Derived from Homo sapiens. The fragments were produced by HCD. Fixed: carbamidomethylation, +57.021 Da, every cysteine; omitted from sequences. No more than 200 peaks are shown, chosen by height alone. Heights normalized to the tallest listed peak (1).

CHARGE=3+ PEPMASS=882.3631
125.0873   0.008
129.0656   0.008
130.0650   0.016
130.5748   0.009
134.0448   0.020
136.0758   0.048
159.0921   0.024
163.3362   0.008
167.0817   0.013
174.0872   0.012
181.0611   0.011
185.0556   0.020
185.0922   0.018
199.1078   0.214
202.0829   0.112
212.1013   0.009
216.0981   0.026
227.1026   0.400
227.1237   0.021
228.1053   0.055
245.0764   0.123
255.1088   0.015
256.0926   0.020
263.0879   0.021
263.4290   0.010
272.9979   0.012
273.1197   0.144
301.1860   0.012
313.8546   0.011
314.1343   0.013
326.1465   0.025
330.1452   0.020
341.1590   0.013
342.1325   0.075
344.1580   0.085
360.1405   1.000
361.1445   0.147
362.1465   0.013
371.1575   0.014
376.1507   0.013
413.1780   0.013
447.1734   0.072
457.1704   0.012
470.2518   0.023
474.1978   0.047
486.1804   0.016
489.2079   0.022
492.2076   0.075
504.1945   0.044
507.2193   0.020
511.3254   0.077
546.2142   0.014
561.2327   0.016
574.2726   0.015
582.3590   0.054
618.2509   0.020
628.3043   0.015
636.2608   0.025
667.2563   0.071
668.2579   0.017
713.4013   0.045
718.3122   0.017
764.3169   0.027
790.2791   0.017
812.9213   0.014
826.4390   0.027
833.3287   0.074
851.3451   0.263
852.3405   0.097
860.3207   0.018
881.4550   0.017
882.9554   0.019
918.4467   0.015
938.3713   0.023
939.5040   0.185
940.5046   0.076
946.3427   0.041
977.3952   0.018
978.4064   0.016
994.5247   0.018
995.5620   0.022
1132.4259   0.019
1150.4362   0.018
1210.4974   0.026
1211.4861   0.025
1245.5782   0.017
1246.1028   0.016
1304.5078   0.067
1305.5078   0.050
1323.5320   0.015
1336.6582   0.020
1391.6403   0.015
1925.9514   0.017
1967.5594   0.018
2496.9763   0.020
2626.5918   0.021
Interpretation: NSAASDEDSSWATLSQGSPSYGSPED
Reliability: 99%
Molecular formula: C108H157N29O49 | Precursor mass error: -0.4 ppm | Matched intensity: 73% | Bonds covered: 15 of 25 | Neutral mass: 2644.067 Da | Order not shown by the fragments: N1-S2, S5-D6, E7-D8, S9-W11, A12-L14, S15-G17, P19-S20
Assigned peaks: y1 = 134.0448, immonium Y = 136.0758, immonium W = 159.0921, int(SP-H2O) = 167.0817, a2 = 174.0872, b2-NH3 = 185.0556, int(SP) = 185.0922, int(PE-CO) = 199.1078, b2 = 202.0829, int(SQ) = 216.0981, int(PE) = 227.1026, int(PE) M+1 = 228.1053, y2-H2O = 245.0764, b3-H2O = 255.1088, b3-NH3 = 256.0926, y2 = 263.0879, b3 = 273.1197, int(SPE) = 314.1343, b4-H2O = 326.1465, y3-H2O = 342.1325, b4 = 344.1580, y3 = 360.1405, y3 M+1 = 361.1445, y3 M+2 = 362.1465, int(GSPE) = 371.1575, b5-H2O = 413.1780, y4 = 447.1734, y5-H2O = 486.1804, int(PSYGS) = 492.2076, y5 = 504.1945, b6 = 546.2142, y6 = 667.2563, y6 M+1 = 668.2579, b8 = 790.2791, y8-H2O = 833.3287, y8 = 851.3451, y9 = 938.3713, b10-H2O = 946.3427, y10-H2O = 977.3952, y10-H2O M+1 = 978.4064, b11-H2O = 1132.4259, b11 = 1150.4362, y12 = 1210.4974, b13-H2O = 1304.5078, b13-H2O M+1 = 1305.5078